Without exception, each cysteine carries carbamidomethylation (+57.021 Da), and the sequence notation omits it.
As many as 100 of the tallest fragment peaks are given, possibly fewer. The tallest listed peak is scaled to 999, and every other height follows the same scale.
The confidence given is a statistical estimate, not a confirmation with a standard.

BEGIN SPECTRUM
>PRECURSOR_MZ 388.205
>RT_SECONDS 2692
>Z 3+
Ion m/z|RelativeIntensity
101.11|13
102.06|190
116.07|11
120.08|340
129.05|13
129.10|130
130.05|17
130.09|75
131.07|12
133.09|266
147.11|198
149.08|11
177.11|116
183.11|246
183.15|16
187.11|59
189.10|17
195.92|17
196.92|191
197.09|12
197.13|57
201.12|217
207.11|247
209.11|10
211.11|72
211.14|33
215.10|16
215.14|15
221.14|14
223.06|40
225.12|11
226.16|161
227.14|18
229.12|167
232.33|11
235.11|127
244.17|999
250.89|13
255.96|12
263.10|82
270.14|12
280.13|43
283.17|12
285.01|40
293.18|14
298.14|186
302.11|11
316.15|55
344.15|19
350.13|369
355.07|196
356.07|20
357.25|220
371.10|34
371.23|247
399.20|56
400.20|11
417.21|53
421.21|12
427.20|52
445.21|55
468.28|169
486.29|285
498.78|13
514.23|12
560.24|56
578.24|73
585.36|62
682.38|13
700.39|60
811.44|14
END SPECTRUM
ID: EVSFDVELPK (prob. 0.99)
Formula: C53H83N11O18
Monoisotopic mass: 1161.5918 Da
Bonds covered: 8 of 9
Measured neutral mass: 1161.593 Da
Residues whose order the peaks leave open: E1-V2
Identified fragments: 101.11 immonium K, 102.06 a1, 120.08 immonium F, 129.10 y1-H2O, 130.09 y1-NH3, 147.11 y1, 183.15 internal LP-CO, 187.11 internal VS, 201.12 a2, 207.11 internal SF-CO, 211.11 b2-H2O, 211.14 internal LP, 215.10 internal DV, 226.16 y2-H2O, 227.14 y2-NH3, 229.12 b2, 235.11 internal SF, 244.17 y2, 263.10 internal FD, 293.18 y5(2+), 298.14 b3-H2O, 316.15 b3, 344.15 internal DVE, 350.13 internal SFD, 357.25 y3, 445.21 b4-H2O, 468.28 y4-H2O, 486.29 y4, 560.24 b5-H2O, 578.24 b5, 585.36 y5, 682.38 y6-H2O, 700.39 y6

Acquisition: Sample organism: Homo sapiens. Recorded for this sample: strain: HEK293T; medium: DMEM with 10% fetal calf serum and 2 mM glutamine; method: Q Exactive, HCD, label-free. Cleaved with trypsin. Precursors were fragmented using HCD.